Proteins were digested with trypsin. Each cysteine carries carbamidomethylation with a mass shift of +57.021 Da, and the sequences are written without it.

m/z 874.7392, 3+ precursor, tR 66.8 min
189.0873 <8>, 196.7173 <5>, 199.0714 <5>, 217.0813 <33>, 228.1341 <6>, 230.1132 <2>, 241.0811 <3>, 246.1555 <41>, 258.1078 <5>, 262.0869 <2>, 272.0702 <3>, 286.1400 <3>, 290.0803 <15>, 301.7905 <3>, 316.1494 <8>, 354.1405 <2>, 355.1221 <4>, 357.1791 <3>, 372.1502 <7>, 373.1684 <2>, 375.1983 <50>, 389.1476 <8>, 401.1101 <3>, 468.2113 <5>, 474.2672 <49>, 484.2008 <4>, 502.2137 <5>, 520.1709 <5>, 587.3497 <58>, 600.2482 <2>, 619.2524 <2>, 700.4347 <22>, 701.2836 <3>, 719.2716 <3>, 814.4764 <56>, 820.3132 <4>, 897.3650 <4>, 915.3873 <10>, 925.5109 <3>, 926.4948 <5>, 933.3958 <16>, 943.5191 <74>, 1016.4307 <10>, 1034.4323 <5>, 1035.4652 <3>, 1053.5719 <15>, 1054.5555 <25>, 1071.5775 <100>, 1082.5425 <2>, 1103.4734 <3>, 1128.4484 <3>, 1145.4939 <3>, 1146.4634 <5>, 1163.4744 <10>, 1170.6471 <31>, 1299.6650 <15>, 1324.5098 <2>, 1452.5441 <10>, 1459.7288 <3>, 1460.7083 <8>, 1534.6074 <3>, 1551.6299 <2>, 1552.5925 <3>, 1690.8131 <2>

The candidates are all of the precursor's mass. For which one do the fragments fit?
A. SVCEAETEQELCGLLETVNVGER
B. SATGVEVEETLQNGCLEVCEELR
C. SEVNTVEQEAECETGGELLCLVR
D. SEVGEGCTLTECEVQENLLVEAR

D: SEVGEGCTLTECEVQENLLVEAR.

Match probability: 99%
Fragment assignments: 189.0873: a_2+; 199.0714: b_2-H2O+; 217.0813: b_2+; 228.1341: int VQ; 230.1132: int QE-CO; 246.1555: y_2+; 258.1078: int QE; 262.0869: int CT; 272.0702: int EC-H2O; 286.1400: int EVG; 290.0803: int EC; 316.1494: b_3+; 354.1405: int QEN-H2O; 357.1791: int EVQ; 372.1502: int QEN; 373.1684: b_4+; 375.1983: y_3+; 389.1476: int CEV; 474.2672: y_4+; 484.2008: b_5-H2O+; 502.2137: b_5+; 520.1709: int TECE; 587.3497: y_5+; 700.4347: y_6+; 719.2716: b_7+; 814.4764: y_7+; 820.3132: b_8+; 915.3873: b_9-H2O+; 925.5109: y_8-H2O+; 926.4948: y_8-NH3+; 933.3958: b_9+; 943.5191: y_8+; 1016.4307: b_10-H2O+; 1053.5719: y_9-H2O+; 1054.5555: y_9-NH3+; 1071.5775: y_9+; 1170.6471: y_10+; 1459.7288: y_12+; 1551.6299: b_14+